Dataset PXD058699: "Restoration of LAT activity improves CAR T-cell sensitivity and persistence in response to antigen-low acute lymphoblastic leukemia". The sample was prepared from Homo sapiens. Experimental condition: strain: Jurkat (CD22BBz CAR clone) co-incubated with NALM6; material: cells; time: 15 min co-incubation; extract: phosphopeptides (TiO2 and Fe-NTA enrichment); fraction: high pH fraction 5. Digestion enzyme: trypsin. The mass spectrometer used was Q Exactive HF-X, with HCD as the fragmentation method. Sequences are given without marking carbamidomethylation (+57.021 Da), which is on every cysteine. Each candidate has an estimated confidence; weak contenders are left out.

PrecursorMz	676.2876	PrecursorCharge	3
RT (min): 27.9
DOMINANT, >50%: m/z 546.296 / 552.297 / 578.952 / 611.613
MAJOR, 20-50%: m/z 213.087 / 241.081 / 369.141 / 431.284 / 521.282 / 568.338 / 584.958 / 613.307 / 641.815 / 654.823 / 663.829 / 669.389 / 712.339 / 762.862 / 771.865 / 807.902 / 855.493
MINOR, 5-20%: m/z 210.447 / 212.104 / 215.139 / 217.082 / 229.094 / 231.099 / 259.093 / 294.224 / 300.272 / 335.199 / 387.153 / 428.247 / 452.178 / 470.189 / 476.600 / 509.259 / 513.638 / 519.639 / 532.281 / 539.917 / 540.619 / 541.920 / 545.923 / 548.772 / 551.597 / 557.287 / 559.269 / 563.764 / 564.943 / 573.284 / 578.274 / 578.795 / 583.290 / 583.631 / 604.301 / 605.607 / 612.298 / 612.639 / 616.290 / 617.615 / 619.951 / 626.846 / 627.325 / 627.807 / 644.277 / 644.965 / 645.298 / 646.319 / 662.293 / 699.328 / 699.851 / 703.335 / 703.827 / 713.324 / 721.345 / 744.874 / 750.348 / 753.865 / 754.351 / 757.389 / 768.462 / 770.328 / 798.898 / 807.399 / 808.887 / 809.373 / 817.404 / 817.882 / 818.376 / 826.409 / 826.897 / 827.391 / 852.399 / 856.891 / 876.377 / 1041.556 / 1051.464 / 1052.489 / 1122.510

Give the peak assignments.
231.099 (a2), 241.081 (b2-H2O), 259.093 (b2), 294.224 (y2), 335.199 (y5²⁺), 369.141 (b3-H2O), 387.153 (b3), 428.247 (y7²⁺), 431.284 (y3), 470.189 (b4-H2O), 521.282 (y9²⁺), 568.338 (y4), 578.795 (y10²⁺), 613.307 (y11-H3PO4²⁺), 662.293 (y11²⁺), 663.829 (y12-H3PO4²⁺), 669.389 (y5), 721.345 (y13-H3PO4²⁺), 768.462 (y6), 770.328 (y13²⁺), 771.865 (y14-H3PO4²⁺), 855.493 (y7), 876.377 (y15-NH3²⁺), 1041.556 (y9)

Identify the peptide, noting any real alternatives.
EEQTDTS[Phospho]DGESVTHHIR[Label:13C(6)] (prob. 98%)

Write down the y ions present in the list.
y2, y3, y4, y5, y6, y7, y9, y10, y11 and y13.

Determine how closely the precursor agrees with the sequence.
theoretical_mz=676.2864; error=+1.8 ppm.